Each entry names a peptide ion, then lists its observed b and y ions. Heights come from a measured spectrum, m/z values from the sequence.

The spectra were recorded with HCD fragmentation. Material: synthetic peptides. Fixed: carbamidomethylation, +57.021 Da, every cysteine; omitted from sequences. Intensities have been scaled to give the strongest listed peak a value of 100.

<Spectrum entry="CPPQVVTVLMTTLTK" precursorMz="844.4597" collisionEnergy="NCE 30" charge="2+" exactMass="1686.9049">
<mzs>147.113 248.160 258.091 355.143 361.245 462.292 483.202 563.340 582.270 681.339 694.380 715.918 764.444 807.464 881.455 906.533 994.539 1007.581 1106.649 1205.717 1333.776 1430.829</mzs>
<intensities>14.0 15.0 23.0 17.0 4.0 6.0 17.0 9.0 21.0 12.0 13.0 38.0 100.0 15.0 4.0 15.0 4.0 53.0 55.0 35.0 10.0 81.0</intensities>
<annotation>"y1" "y2" "b2" "b3" "y3" "y4" "b4" "y5" "b5" "b6" "y6" "y13++" "y14++" "y7" "b8" "y8" "b9" "y9" "y10" "y11" "y12" "y13"</annotation>
</Spectrum>

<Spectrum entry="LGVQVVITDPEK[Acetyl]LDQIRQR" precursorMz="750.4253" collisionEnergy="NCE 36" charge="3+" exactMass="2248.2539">
<mzs>171.113 175.119 270.181 303.178 350.714 398.240 497.308 549.823 614.344 662.870 700.421 720.384 770.908 815.448 827.450 876.984 926.518 990.547 1324.733</mzs>
<intensities>3.0 4.0 6.0 2.0 4.0 4.0 2.0 6.0 1.0 100.0 9.0 3.0 7.0 1.0 11.0 16.0 7.0 2.0 1.0</intensities>
<annotation>"b2" "y1" "b3" "y2" "y5++" "b4" "b5" "y8++" "y9++" "y10++" "y5" "y11++" "y12++" "y6" "y13++" "y14++" "y15++" "y16++" "y10"</annotation>
</Spectrum>

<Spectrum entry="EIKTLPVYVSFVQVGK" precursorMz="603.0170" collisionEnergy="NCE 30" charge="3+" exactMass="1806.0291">
<mzs>147.113 204.134 243.134 303.203 341.710 431.261 432.253 530.330 585.361 677.398 682.413 764.430 781.482 863.499 944.545 1026.562</mzs>
<intensities>12.0 12.0 18.0 15.0 7.0 11.0 4.0 24.0 10.0 31.0 3.0 100.0 37.0 33.0 26.0 15.0</intensities>
<annotation>"y1" "y2" "b2" "y3" "b6++" "y4" "y8++" "y5" "b5" "y6" "b6" "y7" "b7" "y8" "b8" "y9"</annotation>
</Spectrum>

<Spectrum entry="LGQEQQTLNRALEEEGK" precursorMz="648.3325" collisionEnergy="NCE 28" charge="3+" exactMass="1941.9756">
<mzs>147.113 171.113 204.134 299.171 333.177 428.214 462.219 466.246 523.267 556.273 579.809 584.807 591.262 620.326 630.333 694.362 704.346 758.392 775.383 805.910 822.913 870.432 886.942 915.453</mzs>
<intensities>3.0 12.0 14.0 16.0 5.0 9.0 6.0 4.0 11.0 3.0 11.0 2.0 6.0 2.0 25.0 33.0 3.0 48.0 3.0 4.0 82.0 3.0 26.0 100.0</intensities>
<annotation>"y1" "b2" "y2" "b3" "y3" "b4" "y4" "y8++" "y9++" "b5" "y10++" "b10++" "y5" "b11++" "y11++" "y12++" "y6" "y13++" "y7" "b14++" "y14++" "b15++" "y15++" "y16++"</annotation>
</Spectrum>

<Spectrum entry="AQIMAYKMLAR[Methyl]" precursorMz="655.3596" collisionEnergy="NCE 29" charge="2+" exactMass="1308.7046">
<mzs>189.135 200.103 313.187 444.228 499.270 504.296 515.265 555.812 619.841 632.391 795.455 866.492 997.532 1110.616</mzs>
<intensities>22.0 100.0 47.0 7.0 22.0 17.0 7.0 70.0 7.0 33.0 62.0 83.0 97.0 69.0</intensities>
<annotation>"y1" "b2" "b3" "b4" "y8++" "y4" "b5" "y9++" "y10++" "y5" "y6" "y7" "y8" "y9"</annotation>
</Spectrum>

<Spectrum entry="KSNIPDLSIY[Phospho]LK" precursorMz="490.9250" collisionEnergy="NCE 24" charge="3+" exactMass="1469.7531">
<mzs>147.113 260.197 270.661 308.659 330.177 352.175 384.716 408.717 428.232 443.261 503.227 514.757 616.311 655.341 703.343 768.425 816.427 855.457 931.454</mzs>
<intensities>7.0 8.0 1.0 13.0 2.0 18.0 2.0 6.0 7.0 35.0 68.0 25.0 59.0 100.0 94.0 34.0 8.0 13.0 8.0</intensities>
<annotation>"y1" "y2" "b5++" "y4++" "b3" "y5++" "b7++" "y6++" "b8++" "b4" "y3" "y8++" "y4" "b6" "y5" "b7" "y6" "b8" "y7"</annotation>
</Spectrum>

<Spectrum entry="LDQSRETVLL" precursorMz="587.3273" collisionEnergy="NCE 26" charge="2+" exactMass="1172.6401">
<mzs>132.102 229.118 245.186 357.177 415.704 465.238 521.780 600.310 729.353 830.400 929.469 945.536 1042.553 1060.563</mzs>
<intensities>9.0 4.0 40.0 2.0 8.0 15.0 8.0 2.0 2.0 13.0 100.0 6.0 24.0 4.0</intensities>
<annotation>"y1" "b2" "y2" "b3" "b7++" "b8++" "b9++" "b5" "b6" "b7" "b8" "y8" "b9" "y9"</annotation>
</Spectrum>